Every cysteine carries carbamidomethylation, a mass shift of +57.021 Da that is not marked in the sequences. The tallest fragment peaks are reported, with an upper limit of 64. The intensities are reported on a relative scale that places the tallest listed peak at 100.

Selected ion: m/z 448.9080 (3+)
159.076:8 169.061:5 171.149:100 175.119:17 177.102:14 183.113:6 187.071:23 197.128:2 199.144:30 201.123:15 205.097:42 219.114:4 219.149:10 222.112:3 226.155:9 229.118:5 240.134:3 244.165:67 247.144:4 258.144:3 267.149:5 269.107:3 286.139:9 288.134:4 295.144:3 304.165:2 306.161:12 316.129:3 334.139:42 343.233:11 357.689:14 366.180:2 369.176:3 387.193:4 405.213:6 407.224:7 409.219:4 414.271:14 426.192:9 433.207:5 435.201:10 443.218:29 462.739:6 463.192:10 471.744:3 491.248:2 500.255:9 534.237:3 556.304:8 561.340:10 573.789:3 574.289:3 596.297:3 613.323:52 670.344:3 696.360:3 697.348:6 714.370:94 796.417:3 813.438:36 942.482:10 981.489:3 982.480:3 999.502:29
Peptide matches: {"VVFGEVTGIHMR": "confident"}
Elemental formula: C60H97N17O16S; Monoisotopic mass: 1343.7020 Da; Matched intensity: 81%; Organism: Ruegeria pomeroyi; Observed mass: 1343.702 Da
Peak identities:
159.076,internal-TG
169.061,internal-GE-H2O
171.149,a2
175.119,y1
177.102,internal-FG-CO
183.113,internal-VT-H2O
187.071,internal-GE
199.144,b2
201.123,internal-VT
205.097,internal-FG
219.149,internal-VF-CO
222.112,y3++
229.118,internal-EV
240.134,internal-VTG-H2O
247.144,internal-VF
258.144,internal-VTG
269.107,internal-HM
286.139,internal-GEV
304.165,internal-VFG
306.161,y2
316.129,internal-FGE-H2O
334.139,internal-FGE
357.689,y6++
407.224,y7++
409.219,internal-TGIH
426.192,y3-NH3
433.207,internal-VFGE
443.218,y3
462.739,y8-H2O++
471.744,y8++
491.248,y9-H2O++
500.255,y9++
556.304,y4
573.789,y10++
574.289,y10++ iso1
596.297,y5-NH3
613.323,y5
696.360,y6-H2O
697.348,y6-NH3
714.370,y6
796.417,y7-NH3
813.438,y7
942.482,y8
981.489,y9-H2O
982.480,y9-NH3
999.502,y9

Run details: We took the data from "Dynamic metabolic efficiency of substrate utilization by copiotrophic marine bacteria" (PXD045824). The study covers Alteromonas macleodii and Ruegeria pomeroyi DSS-3. Experimental condition: strain: DSS-3; material: cells; medium: acetate. Protease for the digest: trypsin. MS/MS acquired on Orbitrap Fusion.